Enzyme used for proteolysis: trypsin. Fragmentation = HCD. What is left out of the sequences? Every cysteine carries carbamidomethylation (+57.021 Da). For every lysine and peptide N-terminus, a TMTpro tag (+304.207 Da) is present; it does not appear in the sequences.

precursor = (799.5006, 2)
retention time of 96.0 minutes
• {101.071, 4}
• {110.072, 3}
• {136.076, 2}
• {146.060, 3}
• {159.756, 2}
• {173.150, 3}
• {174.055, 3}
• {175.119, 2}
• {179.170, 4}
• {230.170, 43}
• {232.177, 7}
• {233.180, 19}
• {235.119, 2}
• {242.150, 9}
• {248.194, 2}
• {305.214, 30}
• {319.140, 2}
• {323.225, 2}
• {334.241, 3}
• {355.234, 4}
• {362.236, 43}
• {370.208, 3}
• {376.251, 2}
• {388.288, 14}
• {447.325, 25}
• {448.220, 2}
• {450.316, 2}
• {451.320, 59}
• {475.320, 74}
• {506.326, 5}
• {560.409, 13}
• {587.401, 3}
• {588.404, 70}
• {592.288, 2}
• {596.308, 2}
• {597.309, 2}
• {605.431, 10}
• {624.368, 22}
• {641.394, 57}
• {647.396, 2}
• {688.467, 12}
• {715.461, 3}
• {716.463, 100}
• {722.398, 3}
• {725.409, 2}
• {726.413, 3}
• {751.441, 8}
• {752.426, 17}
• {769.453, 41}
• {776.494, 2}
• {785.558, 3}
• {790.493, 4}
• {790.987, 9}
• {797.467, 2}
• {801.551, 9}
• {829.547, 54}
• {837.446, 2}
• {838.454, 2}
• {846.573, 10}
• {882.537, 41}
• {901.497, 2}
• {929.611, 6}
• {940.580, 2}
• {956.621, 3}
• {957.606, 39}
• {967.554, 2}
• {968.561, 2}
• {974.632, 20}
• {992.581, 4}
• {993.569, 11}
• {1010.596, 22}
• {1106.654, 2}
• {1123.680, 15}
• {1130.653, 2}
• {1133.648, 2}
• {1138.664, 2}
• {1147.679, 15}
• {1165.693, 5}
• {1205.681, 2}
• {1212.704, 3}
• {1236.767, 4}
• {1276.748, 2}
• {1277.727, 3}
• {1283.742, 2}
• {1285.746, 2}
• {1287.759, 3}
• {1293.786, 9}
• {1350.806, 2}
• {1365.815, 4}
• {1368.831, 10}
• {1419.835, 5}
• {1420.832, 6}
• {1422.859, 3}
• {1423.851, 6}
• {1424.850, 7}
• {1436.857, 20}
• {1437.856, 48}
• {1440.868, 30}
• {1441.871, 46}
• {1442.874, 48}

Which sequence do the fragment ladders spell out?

For precursor m/z 799.5006 and charge 2+: neutral mass 1596.987 Da.

The y-ion series, read from the C-terminus, with a start of 19.018 (water plus a proton):
y1 451.320: +432.302 = K(+304.21)
y2 641.394: +190.074 = W(+3.99)
y3 769.453: +128.059 = Q
y4 882.537: +113.084 = L/I
y5 1010.596: +128.059 = Q
y6 1123.680: +113.084 = L/I
y7 1236.767: +113.087 = L/I
Step from the last y ion to MH+: 361.23 = G with the terminal +304.21

Start at 1.007 (a proton) and follow the b series from the N-terminus:
b1 362.236: +361.229 = G with the terminal +304.21
b2 475.320: +113.084 = L/I
b3 588.404: +113.084 = L/I
b4 716.463: +128.059 = Q
b5 829.547: +113.084 = L/I
b6 957.606: +128.059 = Q
b7 1147.679: +190.073 = W(+3.99)
(MH+ - H2O) less the final b ion: 432.30 = K(+304.21)

Calculated mass 1596.985 Da; matched peptide GLLQLQW[Trp->Kynurenin]K. The masses do not tell L from I, so that choice is not read from the ladders.

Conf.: probable
Identified fragments: 716.463 is b4; 475.320 is b2; 588.404 is b3; 451.320 is y1; 641.394 is y2; 829.547 is b5; 362.236 is b1; 769.453 is y3; 882.537 is y4; 957.606 is b6; 305.214 is tag ion; 447.325 is a2; 1010.596 is y5; 624.368 is y2-NH3; 752.426 is y3-NH3; 1147.679 is b7; 1123.680 is y6; 560.409 is a3; 688.467 is a4; 993.569 is y5-NH3; 801.551 is a5; 790.987 is parent-NH3++; 242.150 is internal LQ; 751.441 is y3-H2O; 929.611 is a6; 101.071 is immonium Q; 790.493 is parent-H2O++; 355.234 is internal LLQ; 1236.767 is y7; 370.208 is internal QLQ; 334.241 is a1; 940.580 is b6-NH3; 1106.654 is y6-NH3; 319.140 is internal QW[Trp->Kynurenin]; 1130.653 is b7-NH3